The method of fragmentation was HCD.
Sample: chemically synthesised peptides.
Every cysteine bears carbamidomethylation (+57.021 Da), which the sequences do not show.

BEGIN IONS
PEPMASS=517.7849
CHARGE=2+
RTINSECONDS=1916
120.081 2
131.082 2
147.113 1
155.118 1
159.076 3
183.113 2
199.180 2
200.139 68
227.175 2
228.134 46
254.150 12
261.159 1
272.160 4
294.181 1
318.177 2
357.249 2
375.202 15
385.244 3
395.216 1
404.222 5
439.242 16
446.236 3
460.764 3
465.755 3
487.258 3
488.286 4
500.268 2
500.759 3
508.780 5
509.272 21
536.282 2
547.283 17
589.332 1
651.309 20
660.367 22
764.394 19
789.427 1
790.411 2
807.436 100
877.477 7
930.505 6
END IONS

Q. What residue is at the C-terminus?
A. K, that is, lysine.

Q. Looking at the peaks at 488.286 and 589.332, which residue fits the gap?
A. The spacing of 101.046 matches threonine (T), whose residue mass is 101.048.

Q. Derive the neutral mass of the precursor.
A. Applying (m/z − 1.00728) × 2 yields 1033.555 Da.

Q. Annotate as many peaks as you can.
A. y1 +K (147.113), y3 +NG (318.177), y4 +Q (446.236), y5 +T (547.283), y6 +L (660.367), y7 +F (807.436), y7^2 (404.222), y8^2 +I (460.764), b2 +NI (228.134), b3 +F (375.202), b4 +L (488.286), b5 +T (589.332), y7-H2O (789.427), y7-NH3 (790.411), y7-H2O^2 (395.216), a2 (200.139), prec-H2O^2 (508.780), prec-NH3^2 (509.272), int IF (261.159), immonium F (120.081)

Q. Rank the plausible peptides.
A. NIFLTQNGK (confidence 99%)

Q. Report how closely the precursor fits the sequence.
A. The expected m/z is 517.7851, making the error -0.4 ppm.